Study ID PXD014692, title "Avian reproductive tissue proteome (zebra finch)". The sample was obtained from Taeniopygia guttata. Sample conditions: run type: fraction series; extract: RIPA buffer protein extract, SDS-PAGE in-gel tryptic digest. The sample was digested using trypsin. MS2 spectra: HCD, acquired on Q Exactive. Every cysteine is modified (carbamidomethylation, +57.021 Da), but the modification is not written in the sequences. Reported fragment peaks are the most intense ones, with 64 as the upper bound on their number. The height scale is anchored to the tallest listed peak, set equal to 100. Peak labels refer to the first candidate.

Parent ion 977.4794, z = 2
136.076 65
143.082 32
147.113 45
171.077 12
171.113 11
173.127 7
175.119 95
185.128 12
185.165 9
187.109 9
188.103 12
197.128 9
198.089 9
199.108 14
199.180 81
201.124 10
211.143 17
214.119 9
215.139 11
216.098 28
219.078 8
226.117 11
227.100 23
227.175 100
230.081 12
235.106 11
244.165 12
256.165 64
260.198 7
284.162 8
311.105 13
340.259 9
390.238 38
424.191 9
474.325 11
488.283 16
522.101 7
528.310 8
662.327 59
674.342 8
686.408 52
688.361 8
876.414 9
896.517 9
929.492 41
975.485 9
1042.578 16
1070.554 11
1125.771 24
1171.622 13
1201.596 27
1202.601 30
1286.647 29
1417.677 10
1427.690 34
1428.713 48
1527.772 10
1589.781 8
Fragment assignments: y1 +K 147.113; y2 +L 260.198; y4 +LT 474.325; y6 +PD 686.408; y8 +NE 929.492; y9 +I 1042.578; y10 +E 1171.622; y11 +D 1286.647; y12 +M 1417.677; b2 +IL 227.175; b3 +Y 390.238; a2 199.180; int LYM[Oxidation] 424.191; imm. Y 136.076
Candidate: ILYM[Oxidation]MDEINEPDLTLK
Certainty: toss-up
Other contenders: ILYMM[Oxidation]DEINEPDLTLK - toss-up
Localization is not certain.
Taxon: Taeniopygia guttata